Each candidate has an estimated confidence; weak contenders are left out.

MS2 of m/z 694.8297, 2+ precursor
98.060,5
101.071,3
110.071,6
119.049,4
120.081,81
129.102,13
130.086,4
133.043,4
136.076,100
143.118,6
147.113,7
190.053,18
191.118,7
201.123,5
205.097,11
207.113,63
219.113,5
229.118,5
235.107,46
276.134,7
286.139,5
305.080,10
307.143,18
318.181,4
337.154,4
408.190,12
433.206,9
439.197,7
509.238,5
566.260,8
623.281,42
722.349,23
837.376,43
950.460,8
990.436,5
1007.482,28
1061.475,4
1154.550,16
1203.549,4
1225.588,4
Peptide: YAFGIDVGGTTC[Carbamidomethyl]K, 0.99
Modifications: carbamidomethylation on C12
Chemical formula: C61H93N15O20S
Monoisotopic mass: 1387.6442 Da
Mass error: +0.5 ppm
Share of listed intensity explained: 90%
Backbone bonds with an ion: 12 of 12
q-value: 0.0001
Observed mass: 1387.645 Da
Residues the ladder does not order: none
Ion assignments: {"120.081": "immonium F", "129.102": "y1-H2O", "130.086": "y1-NH3", "133.043": "immonium C(cam)", "136.076": "immonium Y", "147.113": "y1", "191.118": "int. AF-CO", "201.123": "int. ID-CO", "205.097": "int. FG", "207.113": "a2", "219.113": "int. AF", "229.118": "int. ID", "235.107": "b2", "276.134": "int. AFG", "286.139": "int. GID", "307.143": "y2", "318.181": "int. FGI", "408.190": "y3", "433.206": "int. FGID", "439.197": "b4", "509.238": "y4", "566.260": "y5", "623.281": "y6", "722.349": "y7", "837.376": "y8", "950.460": "y9", "1007.482": "y10", "1154.550": "y11", "1225.588": "y12"}

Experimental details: This sample is of Roseburia intestinalis L1-82 origin. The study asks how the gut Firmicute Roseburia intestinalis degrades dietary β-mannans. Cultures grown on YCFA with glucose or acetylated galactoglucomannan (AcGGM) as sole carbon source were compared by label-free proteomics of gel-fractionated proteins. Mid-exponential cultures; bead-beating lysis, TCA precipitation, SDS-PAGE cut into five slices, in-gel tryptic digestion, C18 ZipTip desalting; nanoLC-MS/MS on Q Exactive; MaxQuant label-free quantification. Sample details: strain: L1-82; genome: PRJNA30005; medium: YCFA with 0.5% glucose; time: mid-exponential phase. Protein digestion was performed with trypsin. MS2 spectra: HCD, acquired on Q Exactive.